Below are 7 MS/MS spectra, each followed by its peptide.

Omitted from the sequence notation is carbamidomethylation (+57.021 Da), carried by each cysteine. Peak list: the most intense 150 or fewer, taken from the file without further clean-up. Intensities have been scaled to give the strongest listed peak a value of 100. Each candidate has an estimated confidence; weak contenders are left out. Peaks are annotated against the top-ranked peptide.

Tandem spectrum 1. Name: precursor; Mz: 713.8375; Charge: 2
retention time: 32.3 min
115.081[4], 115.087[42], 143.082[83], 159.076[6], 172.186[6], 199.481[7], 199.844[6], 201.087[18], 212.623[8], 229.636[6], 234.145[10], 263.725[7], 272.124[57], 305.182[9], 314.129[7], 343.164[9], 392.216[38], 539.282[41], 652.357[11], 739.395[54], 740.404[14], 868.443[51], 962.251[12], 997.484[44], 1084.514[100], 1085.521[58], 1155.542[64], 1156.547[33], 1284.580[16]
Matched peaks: y2 at 234.15 | y3 at 305.18 | y4 at 392.22 | y5 at 539.28 | y6 at 652.36 | y7 at 739.40 | y8 at 868.44 | y9 at 997.48 | y10 at 1084.51 | y11 at 1155.54 | y12 at 1284.58 | b2 at 143.08 | b3 at 272.12 | b4 at 343.16 | a2 at 115.09 | internal-AS at 159.08 | internal-AE at 201.09 | y7+i at 740.40 | y10+i at 1085.52 | y11+i at 1156.55
Proposed sequence: AAEASEESLFSASK - 99%
Molecular formula: C60H95N15O25

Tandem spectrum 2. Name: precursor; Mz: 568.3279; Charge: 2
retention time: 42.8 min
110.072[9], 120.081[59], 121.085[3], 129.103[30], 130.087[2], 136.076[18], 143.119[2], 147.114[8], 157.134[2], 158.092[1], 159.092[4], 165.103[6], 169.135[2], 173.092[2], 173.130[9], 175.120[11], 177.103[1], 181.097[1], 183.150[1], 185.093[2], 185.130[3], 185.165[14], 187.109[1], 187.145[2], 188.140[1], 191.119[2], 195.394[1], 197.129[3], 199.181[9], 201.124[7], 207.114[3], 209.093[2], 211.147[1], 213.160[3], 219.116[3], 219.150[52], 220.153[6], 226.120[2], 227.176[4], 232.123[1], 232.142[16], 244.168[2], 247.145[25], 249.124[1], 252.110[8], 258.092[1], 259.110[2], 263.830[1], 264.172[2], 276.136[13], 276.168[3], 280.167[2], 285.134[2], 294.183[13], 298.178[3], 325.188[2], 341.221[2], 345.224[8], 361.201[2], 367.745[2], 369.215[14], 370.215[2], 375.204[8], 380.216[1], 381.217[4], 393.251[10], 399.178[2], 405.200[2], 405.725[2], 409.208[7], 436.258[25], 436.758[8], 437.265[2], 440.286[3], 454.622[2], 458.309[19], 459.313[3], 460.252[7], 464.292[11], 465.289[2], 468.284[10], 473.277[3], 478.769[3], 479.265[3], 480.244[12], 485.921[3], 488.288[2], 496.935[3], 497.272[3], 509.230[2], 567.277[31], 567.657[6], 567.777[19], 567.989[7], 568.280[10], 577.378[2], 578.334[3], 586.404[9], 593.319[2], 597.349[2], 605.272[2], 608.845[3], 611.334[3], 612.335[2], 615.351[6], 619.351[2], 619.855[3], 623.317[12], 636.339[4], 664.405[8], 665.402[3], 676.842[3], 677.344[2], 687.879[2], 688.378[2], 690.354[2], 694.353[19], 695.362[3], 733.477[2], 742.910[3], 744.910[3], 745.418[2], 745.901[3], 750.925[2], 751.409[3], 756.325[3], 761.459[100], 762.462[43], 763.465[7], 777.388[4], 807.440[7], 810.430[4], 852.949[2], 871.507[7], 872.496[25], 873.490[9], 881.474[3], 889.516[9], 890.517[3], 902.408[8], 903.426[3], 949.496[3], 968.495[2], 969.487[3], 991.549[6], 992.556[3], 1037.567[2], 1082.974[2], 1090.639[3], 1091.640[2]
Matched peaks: y1 at 147.11 | y2 at 294.18 | y3 at 393.25 | y4 at 464.29 | y5 at 577.38 | y6 at 664.41 | y7 at 761.46 | y8 at 889.52 | b2 at 247.15 | b3 at 375.20 | y1-H2O at 129.10 | y1-NH3 at 130.09 | y8-H2O at 871.51 | y8-NH3 at 872.50 | y8-H2O^2 at 436.26 | a2 at 219.15 | internal-LA-CO at 157.13 | internal-SL-CO at 173.13 | internal-PS at 185.09 | internal-LA at 185.13 | internal-SL at 201.12 | internal-QP at 226.12 | internal-FQ at 276.14 | internal-PSL-H2O at 280.17 | internal-PSL at 298.18 | internal-PSLA at 369.22 | internal-PSLAV at 468.28 | internal-PSLAVF at 615.35 | imm(F) at 120.08 | imm(F)+i at 121.09 | a2+i at 220.15 | internal-PSLA+i at 370.22 | y8-H2O^2+i at 436.76 | y7+i at 762.46 | y7+2i at 763.47 | y8+i at 890.52
Proposed sequence: VFQPSLAVFK - 99%
Molecular formula: C56H86N12O13

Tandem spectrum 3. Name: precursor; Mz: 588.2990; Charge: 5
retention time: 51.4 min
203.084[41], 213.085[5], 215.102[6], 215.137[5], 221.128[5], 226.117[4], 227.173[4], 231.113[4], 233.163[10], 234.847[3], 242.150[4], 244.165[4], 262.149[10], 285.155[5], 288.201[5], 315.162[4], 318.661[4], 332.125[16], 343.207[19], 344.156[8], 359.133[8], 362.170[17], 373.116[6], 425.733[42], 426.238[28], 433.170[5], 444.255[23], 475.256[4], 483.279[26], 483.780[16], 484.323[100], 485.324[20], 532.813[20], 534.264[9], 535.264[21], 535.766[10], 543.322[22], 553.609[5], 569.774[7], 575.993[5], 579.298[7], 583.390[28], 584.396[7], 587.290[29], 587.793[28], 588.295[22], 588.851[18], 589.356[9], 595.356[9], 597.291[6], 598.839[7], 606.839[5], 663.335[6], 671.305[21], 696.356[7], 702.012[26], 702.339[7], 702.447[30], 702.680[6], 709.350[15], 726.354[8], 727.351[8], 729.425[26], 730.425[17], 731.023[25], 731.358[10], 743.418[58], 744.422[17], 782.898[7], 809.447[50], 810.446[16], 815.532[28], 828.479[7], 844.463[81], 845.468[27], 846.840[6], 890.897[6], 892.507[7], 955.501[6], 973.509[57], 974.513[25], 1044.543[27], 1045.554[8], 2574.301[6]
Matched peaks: y2 at 288.20 | y4 at 484.32 | y5 at 583.39 | y6 at 743.42 | y7 at 844.46 | y8 at 973.51 | y9 at 1044.54 | y8-H2O at 955.50 | parent^5 at 588.30 | internal-VGQ at 285.16 | internal-MAE at 332.13 | internal-MAET at 433.17 | y4+i at 485.32 | y5+i at 584.40 | y6+i at 744.42 | y7+i at 845.47 | y8+i at 974.51 | y9+i at 1045.55
Proposed sequence: [+43.0058]-DLRGWYRFVGQGGARMAETCVPVLR - 90%
Molecular formula: C128H201N41O35S2

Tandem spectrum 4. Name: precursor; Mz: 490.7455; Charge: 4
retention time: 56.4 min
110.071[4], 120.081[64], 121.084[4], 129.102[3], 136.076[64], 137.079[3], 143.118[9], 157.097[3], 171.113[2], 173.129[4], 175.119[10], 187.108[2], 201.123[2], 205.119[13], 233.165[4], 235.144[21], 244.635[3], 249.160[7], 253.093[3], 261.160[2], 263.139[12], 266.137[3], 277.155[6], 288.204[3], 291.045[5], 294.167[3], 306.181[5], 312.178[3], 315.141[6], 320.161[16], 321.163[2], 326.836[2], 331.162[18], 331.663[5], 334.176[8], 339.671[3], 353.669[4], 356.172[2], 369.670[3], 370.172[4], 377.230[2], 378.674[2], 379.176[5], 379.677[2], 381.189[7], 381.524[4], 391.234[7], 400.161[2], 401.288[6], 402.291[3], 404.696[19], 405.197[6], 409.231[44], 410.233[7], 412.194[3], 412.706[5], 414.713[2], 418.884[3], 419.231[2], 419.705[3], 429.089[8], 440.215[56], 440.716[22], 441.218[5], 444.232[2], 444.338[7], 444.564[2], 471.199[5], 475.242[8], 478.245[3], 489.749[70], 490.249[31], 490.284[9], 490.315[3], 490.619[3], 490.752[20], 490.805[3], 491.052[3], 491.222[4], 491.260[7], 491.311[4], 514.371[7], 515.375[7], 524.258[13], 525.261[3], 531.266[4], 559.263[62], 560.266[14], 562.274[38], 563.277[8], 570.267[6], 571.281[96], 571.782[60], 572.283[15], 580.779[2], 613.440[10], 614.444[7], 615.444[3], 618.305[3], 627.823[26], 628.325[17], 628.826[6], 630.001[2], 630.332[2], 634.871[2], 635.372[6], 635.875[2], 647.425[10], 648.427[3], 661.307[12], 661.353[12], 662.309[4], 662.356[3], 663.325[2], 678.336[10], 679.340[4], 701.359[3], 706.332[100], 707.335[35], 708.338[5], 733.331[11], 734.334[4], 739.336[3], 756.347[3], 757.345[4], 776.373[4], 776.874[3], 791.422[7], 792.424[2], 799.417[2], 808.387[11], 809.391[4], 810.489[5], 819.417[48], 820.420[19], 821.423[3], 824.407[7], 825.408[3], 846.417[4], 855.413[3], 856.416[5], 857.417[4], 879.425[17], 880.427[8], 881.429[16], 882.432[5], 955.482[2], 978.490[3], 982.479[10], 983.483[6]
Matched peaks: y1 at 175.12 | y2 at 312.18 | y3 at 409.23 | y3^2 at 205.12 | y4 at 524.26 | y5^2 at 331.16 | y6 at 808.39 | y6^2 at 404.70 | y7 at 879.43 | y7^2 at 440.22 | y8 at 978.49 | y8^3 at 326.84 | y9^2 at 571.28 | y9^3 at 381.19 | y10^2 at 627.82 | y10^3 at 418.88 | y11^2 at 701.36 | b2 at 315.14 | b3 at 412.19 | b4 at 559.26 | b5 at 706.33 | b5^2 at 353.67 | b6 at 819.42 | b7 at 982.48 | b12^2 at 776.37 | y2-H2O at 294.17 | y9-H2O^2 at 562.27 | a4 at 531.27 | a5 at 678.34 | a6 at 791.42 | internal-VA-CO at 143.12 | internal-VA at 171.11 | internal-FL-CO at 233.17 | internal-YV-CO at 235.14 | internal-LY-CO at 249.16 | internal-HD at 253.09 | internal-FL at 261.16 | internal-YV at 263.14 | internal-LY at 277.16 | internal-YVA at 334.18 | internal-AFH at 356.17 | internal-FHD at 400.16 | internal-AFHD at 471.20 | imm(H) at 110.07 | imm(F) at 120.08 | imm(Y) at 136.08 | imm(F)+i at 121.08 | imm(Y)+i at 137.08 | y5^2+i at 331.66 | y9^3+i at 381.52 | y6^2+i at 405.20 | y3+i at 410.23 | y7^2+i at 440.72 | y7^2+2i at 441.22 | y4+i at 525.26 | b4+i at 560.27 | y9^2+i at 571.78 | y9^2+2i at 572.28 | y10^2+i at 628.33 | y10^2+2i at 628.83 | a5+i at 679.34 | b5+i at 707.34 | b5+2i at 708.34 | b12^2+i at 776.87 | a6+i at 792.42 | y6+i at 809.39 | b6+i at 820.42 | b6+2i at 821.42 | y7+i at 880.43 | b7+i at 983.48
Proposed sequence: [+43.0058]-DRPFFLYVAFHDPHR - 99%
Molecular formula: C93H126N26O22

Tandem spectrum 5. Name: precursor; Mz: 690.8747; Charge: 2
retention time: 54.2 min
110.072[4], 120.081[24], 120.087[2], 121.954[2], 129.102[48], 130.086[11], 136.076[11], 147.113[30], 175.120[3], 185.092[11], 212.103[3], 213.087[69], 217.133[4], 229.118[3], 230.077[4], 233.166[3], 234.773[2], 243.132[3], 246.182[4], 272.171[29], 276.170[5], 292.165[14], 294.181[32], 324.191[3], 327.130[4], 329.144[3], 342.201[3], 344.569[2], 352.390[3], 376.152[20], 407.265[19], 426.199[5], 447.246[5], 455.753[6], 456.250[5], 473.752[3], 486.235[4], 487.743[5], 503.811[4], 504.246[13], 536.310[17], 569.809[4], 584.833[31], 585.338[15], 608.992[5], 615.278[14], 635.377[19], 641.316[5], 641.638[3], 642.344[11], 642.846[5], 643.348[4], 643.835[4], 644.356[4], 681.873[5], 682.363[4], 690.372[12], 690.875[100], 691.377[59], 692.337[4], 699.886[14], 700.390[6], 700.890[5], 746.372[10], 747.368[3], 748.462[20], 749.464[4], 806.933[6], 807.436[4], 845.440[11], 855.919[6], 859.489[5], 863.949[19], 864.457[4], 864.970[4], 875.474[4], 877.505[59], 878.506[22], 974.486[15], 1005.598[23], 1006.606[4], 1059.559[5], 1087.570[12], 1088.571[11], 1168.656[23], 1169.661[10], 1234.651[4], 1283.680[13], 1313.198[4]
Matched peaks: y1 at 147.11 | y2 at 294.18 | y3 at 407.27 | y4 at 536.31 | y5 at 635.38 | y6 at 748.46 | y7 at 877.51 | y8 at 1005.60 | y9 at 1168.66 | y9^2 at 584.83 | y10 at 1283.68 | y10^2 at 642.34 | b2 at 213.09 | b3 at 376.15 | b4 at 504.25 | b6 at 746.37 | b7 at 845.44 | b8 at 974.49 | b8^2 at 487.74 | b9 at 1087.57 | y1-H2O at 129.10 | y1-NH3 at 130.09 | y2-H2O at 276.17 | y7-H2O at 859.49 | b4-H2O at 486.24 | b5-H2O at 615.28 | a2 at 185.09 | parent-H2O^2 at 681.87 | parent-NH3^2 at 682.36 | parent^2 at 690.88 | internal-VE at 229.12 | internal-EL at 243.13 | internal-YK at 292.17 | internal-ELV-H2O at 324.19 | internal-ELV at 342.20 | imm(F) at 120.08 | imm(Y) at 136.08 | y9^2+i at 585.34 | y10^2+i at 642.85 | y10^2+2i at 643.35 | parent^2+i at 691.38 | y6+i at 749.46 | y7+i at 878.51 | y8+i at 1006.61 | b9+i at 1088.57 | y9+i at 1169.66
Proposed sequence: PDYKELVELFK - 99%
Molecular formula: C66H101N13O19

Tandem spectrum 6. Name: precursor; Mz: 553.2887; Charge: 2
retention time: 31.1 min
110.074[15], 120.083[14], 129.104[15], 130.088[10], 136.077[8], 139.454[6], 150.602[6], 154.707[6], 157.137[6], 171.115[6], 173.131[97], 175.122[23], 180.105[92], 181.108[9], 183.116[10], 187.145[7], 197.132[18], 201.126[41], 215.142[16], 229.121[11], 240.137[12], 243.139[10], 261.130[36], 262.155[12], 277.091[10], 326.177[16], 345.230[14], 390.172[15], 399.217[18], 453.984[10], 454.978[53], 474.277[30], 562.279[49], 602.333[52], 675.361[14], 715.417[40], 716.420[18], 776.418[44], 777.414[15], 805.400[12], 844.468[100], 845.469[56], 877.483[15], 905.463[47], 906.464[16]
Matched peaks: y1 at 175.12 | y2 at 262.16 | y3 at 399.22 | y4 at 562.28 | y6 at 776.42 | y7 at 905.46 | b2 at 201.13 | b2-H2O at 183.12 | a2 at 173.13 | imm(H) at 110.07 | imm(Y) at 136.08 | y7+i at 906.46
Proposed sequence: SLETLYHSR - 99%
Molecular formula: C48H76N14O16

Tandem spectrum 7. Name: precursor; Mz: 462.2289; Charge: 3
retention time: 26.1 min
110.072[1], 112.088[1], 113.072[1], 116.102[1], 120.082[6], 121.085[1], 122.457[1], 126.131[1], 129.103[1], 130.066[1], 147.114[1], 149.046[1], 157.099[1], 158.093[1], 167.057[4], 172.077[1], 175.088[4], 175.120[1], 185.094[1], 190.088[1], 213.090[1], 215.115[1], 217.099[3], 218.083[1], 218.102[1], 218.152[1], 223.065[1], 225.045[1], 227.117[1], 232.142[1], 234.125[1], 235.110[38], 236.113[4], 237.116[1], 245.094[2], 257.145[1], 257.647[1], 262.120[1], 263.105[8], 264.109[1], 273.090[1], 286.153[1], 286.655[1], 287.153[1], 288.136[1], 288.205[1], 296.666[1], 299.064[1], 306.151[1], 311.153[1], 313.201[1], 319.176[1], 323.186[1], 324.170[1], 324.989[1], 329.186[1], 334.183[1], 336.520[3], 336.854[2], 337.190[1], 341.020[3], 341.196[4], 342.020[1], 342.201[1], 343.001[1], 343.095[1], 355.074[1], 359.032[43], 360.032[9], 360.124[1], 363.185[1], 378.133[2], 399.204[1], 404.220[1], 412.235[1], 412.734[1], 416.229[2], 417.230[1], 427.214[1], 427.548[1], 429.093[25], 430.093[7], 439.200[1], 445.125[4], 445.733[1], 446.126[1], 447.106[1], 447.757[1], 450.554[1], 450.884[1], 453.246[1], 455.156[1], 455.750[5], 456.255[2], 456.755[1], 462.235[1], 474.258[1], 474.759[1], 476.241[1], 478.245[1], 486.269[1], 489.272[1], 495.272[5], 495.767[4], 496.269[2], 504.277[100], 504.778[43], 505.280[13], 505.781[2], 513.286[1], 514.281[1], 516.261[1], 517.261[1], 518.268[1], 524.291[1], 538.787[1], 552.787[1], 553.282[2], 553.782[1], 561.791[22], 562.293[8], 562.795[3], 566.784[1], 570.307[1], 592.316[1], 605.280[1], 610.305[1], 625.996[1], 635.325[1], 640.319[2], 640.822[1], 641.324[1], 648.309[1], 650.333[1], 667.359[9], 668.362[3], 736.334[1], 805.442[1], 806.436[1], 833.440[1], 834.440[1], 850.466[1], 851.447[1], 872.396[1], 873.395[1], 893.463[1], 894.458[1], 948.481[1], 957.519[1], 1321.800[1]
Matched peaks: y1 at 175.12 | y2 at 232.14 | y3 at 319.18 | y4 at 416.23 | y5 at 513.29 | y5^2 at 257.15 | y6 at 570.31 | y7 at 667.36 | y7^2 at 334.18 | y8^2 at 412.24 | y9^2 at 455.75 | y10^2 at 504.28 | y10^3 at 336.52 | y11^2 at 561.79 | y12^2 at 635.33 | b2 at 263.11 | b3 at 378.13 | b8 at 872.40 | y1-NH3 at 158.09 | y2-NH3 at 215.12 | y4-NH3 at 399.20 | y5-H2O at 495.27 | y6-NH3 at 553.28 | y7-NH3 at 650.33 | y8-NH3 at 806.44 | y9-NH3 at 893.46 | y10-NH3^2 at 495.77 | y11-H2O^2 at 552.79 | b2-H2O at 245.09 | b3-H2O at 360.12 | a2 at 235.11 | internal-PS-CO at 157.10 | internal-PS at 185.09 | internal-DP at 213.09 | internal-PSR-H2O at 323.19 | internal-PSR at 341.20 | imm(R-NH3) at 112.09 | imm(F) at 120.08 | imm(F)+i at 121.09 | a2+i at 236.11 | a2+2i at 237.12 | y5^2+i at 257.65 | b2+i at 264.11 | y10^3+i at 336.85 | y10^3+2i at 337.19 | internal-PSR+i at 342.20 | y8^2+i at 412.73 | y4+i at 417.23 | y9^2+i at 456.26 | y9^2+2i at 456.76 | y10-NH3^2+i at 496.27 | y10^2+i at 504.78 | y10^2+2i at 505.28 | y10^2+3i at 505.78 | y11^2+i at 562.29 | y11^2+2i at 562.80 | y7+i at 668.36 | y9-NH3+i at 894.46
Proposed sequence: N[+0.9840]FDPSRPGPPSGR - 99%
Molecular formula: C59H89N19O20

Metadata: Sample organism: Homo sapiens. Fragmentation used: HCD.